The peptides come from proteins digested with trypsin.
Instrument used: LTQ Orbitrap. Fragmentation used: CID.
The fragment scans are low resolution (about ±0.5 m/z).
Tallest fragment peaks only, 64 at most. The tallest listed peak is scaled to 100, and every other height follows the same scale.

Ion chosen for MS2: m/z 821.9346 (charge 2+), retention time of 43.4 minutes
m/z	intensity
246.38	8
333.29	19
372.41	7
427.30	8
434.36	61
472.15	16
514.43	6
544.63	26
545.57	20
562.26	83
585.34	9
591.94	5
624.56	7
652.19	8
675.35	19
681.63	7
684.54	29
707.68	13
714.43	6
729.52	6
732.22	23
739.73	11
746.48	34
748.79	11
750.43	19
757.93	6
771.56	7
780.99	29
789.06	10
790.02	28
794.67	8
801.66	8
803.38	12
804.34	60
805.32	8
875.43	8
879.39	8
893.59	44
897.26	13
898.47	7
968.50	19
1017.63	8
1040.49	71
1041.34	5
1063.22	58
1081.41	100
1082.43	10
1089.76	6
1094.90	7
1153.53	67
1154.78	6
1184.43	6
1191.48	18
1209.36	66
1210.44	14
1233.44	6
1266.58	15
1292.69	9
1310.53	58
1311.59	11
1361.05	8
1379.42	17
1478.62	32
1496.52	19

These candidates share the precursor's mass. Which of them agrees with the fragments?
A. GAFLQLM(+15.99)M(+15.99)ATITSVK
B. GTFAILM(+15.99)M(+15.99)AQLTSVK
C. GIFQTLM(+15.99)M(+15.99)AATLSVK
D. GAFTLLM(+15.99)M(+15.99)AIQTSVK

Result: D, GAFTLLM(+15.99)M(+15.99)AIQTSVK.

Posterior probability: 99%
Fragment matches: [(246.38, "y_2"), (333.29, "y_3"), (434.36, "y_4"), (472.15, "b_5-H2O"), (562.26, "y_5"), (585.34, "b_6-H2O"), (675.35, "y_6"), (684.54, "y_12 2+"), (729.52, "y_7-NH3"), (732.22, "b_7-H2O"), (746.48, "y_7"), (750.43, "b_7"), (757.93, "y_13 2+"), (875.43, "y_8-H2O"), (879.39, "b_8-H2O"), (893.59, "y_8"), (897.26, "b_8"), (968.50, "b_9"), (1040.49, "y_9"), (1041.34, "y_9 iso1"), (1081.41, "b_10"), (1082.43, "b_10 iso1"), (1153.53, "y_10"), (1191.48, "b_11-H2O"), (1209.36, "b_11"), (1210.44, "b_11 iso1"), (1266.58, "y_11"), (1292.69, "b_12-H2O"), (1310.53, "b_12"), (1311.59, "b_12 iso1"), (1478.62, "b_14-H2O"), (1496.52, "b_14")]